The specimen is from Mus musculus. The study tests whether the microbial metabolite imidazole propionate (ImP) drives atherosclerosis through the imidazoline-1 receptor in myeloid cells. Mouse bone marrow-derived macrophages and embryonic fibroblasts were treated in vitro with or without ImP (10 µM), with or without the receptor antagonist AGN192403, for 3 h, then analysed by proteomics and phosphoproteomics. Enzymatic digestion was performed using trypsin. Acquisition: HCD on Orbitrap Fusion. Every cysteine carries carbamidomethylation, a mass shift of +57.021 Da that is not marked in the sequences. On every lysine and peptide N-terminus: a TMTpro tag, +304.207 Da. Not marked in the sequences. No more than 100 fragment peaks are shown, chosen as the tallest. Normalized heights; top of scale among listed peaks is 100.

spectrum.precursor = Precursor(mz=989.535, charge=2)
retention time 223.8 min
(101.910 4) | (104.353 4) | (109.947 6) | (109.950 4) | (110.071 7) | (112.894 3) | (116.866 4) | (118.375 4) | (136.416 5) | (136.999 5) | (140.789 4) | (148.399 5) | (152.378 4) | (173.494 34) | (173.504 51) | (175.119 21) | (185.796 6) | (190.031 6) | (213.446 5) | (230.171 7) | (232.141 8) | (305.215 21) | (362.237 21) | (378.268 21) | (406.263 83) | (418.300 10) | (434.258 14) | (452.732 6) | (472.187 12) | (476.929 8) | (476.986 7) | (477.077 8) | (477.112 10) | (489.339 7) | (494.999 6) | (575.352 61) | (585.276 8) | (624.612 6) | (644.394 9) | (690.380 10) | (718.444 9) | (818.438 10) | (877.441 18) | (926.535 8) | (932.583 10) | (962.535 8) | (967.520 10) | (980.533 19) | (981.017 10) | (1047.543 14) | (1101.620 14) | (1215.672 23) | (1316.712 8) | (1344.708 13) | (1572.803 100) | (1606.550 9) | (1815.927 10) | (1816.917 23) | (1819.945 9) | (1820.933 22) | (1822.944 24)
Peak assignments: 175.119: y1, 575.352: y5, 690.380: y6, 818.438: y7, 1101.620: y10, 1215.672: y11, 1344.708: y12, 1572.803: y14, 406.263: b1, 877.441: b5, 1047.543: b7, 378.268: a1, 980.533: parent-H2O^2+, 981.017: parent-NH3^2+, 472.187: PMEN internal, 305.215: intact tag
Ranking:
1. TPMENIGLQDSLLSR (99%)
Molecular formula: C78[13C]7H145N21[15N]2O28S
Theoretical neutral mass: 1977.0526 Da
Explained intensity: 50%
Cleavages seen: 9 of 14
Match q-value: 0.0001
Protein match: DNA replication licensing factor MCM3 (Mcm3, P25206)
Protein positions: 464-478
Organism: Mus musculus
Neutral mass: 1977.055 Da